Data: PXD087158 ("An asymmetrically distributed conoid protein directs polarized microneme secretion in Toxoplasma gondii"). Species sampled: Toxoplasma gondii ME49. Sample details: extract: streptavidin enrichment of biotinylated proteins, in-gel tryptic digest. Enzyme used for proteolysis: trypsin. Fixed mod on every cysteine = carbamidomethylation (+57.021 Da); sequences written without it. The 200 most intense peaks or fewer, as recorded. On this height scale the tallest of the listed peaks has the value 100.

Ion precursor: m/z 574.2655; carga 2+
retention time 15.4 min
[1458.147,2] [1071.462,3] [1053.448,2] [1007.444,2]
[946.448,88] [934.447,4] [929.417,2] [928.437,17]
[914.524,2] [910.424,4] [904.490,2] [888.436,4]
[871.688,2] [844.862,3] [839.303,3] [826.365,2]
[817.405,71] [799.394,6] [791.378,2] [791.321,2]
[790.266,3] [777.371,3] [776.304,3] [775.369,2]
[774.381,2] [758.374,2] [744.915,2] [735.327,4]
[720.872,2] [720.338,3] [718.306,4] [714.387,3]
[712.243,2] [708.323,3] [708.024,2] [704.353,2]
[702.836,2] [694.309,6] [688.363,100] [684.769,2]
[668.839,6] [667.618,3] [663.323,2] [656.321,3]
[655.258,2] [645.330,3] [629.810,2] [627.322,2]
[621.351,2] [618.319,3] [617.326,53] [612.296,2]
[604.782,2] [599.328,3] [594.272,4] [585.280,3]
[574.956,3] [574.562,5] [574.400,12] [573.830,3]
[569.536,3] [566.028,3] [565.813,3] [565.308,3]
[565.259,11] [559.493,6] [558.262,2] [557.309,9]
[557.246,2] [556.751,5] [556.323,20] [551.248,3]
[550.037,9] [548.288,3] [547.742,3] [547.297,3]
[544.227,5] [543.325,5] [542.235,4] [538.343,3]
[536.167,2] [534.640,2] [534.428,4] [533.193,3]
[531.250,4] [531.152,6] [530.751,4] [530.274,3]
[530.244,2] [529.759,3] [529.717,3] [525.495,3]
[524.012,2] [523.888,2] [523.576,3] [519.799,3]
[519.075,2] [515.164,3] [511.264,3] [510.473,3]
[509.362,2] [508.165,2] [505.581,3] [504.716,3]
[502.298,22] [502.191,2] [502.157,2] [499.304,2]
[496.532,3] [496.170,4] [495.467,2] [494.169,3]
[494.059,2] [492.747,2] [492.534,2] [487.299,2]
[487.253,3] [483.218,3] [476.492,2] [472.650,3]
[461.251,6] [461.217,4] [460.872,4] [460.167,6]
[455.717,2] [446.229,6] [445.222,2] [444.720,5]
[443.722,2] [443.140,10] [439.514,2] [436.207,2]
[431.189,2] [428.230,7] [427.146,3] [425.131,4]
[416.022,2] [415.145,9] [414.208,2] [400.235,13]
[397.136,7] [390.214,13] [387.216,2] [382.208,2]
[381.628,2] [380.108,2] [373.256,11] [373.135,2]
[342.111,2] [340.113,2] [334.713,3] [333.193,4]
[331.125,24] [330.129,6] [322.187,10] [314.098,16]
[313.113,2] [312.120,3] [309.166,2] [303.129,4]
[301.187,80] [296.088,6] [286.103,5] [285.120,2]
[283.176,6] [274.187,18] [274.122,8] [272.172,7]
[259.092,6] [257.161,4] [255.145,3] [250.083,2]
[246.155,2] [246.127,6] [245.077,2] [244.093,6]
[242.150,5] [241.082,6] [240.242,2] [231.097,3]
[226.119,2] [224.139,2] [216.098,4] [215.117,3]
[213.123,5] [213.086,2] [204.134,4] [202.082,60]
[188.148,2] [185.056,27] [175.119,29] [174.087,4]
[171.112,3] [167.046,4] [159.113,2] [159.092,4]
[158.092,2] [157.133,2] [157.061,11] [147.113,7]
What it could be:
- SNEEADEVVR (confidence 99%)
Chemical formula: C45H74N14O21; Calculated monoisotopic mass: 1146.5153 Da; Explained intensity: 49%; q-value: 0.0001; Protein: AP2 domain transcription factor AP2VIIb-3 (AP2VIIB3, S8GBD9); Protein positions: 714-723; Residues whose order the peaks leave open: none
Annotation:
- y6, 688.363
- y8, 946.448
- y7, 817.405
- b2, 202.082
- y5, 617.326
- y1, 175.119
- b2-17, 185.056
- b3, 331.125
- y4, 502.298
- y2, 274.187
- y8-18, 928.437
- b3-17, 314.098
- y3, 373.256
- precursor-18^2, 565.259
- b4-17, 443.140
- y7-18, 799.394
- int EE-18, 241.082
- int NE, 244.093
- int EEA, 330.129
- int EE, 259.092
- b4, 460.167
- a2, 174.087
- y9^2, 530.751
- a3, 303.129
- y9^2+i, 531.250
- int NE-28, 216.098
- y2-17, 257.161
- int EEA-18, 312.120
- int EE-28, 231.097
- int DE, 245.077
- int NEE, 373.135
- b3-18, 313.113
- y5^2, 309.166
- y8-17, 929.417
- y1-17, 158.092